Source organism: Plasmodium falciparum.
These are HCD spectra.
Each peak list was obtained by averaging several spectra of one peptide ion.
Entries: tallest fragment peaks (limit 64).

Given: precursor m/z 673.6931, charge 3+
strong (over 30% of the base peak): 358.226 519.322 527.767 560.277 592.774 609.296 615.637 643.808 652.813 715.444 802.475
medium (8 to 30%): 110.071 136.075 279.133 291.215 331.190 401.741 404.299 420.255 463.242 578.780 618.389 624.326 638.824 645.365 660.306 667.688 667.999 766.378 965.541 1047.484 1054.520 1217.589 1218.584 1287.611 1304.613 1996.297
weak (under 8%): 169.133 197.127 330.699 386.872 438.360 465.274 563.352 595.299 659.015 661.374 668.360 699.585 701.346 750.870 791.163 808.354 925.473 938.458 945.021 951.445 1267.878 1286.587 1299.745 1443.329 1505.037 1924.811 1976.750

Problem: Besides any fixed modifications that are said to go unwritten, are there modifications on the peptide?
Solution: Yes, record an iTRAQ 4-plex tag on the N-terminus, an iTRAQ 4-plex tag on K1 and an iTRAQ 4-plex tag on K13.

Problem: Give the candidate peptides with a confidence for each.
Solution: (itraq4)-K(itraq4)EDTYEYSPVVEK(itraq4)
Est. probability: 99%

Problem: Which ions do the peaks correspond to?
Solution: 291.215 (y1) | 420.255 (y2) | 519.322 (y3) | 618.389 (y4) | 715.444 (y5) | 358.226 (y5^2) | 802.475 (y6) | 401.741 (y6^2) | 965.541 (y7) | 661.374 (b3) | 331.190 (b3^2) | 925.473 (b5) | 463.242 (b5^2) | 1054.520 (b6) | 527.767 (b6^2) | 1217.589 (b7) | 609.296 (b7^2) | 1304.613 (b8) | 652.813 (b8^2) | 701.346 (b9^2) | 750.870 (b10^2) | 643.808 (b8-18^2) | 667.688 (parent-18^3) | 169.133 (internal PV-28) | 197.127 (internal PV) | 136.075 (Imm-Y) | 1218.584 (b7+i)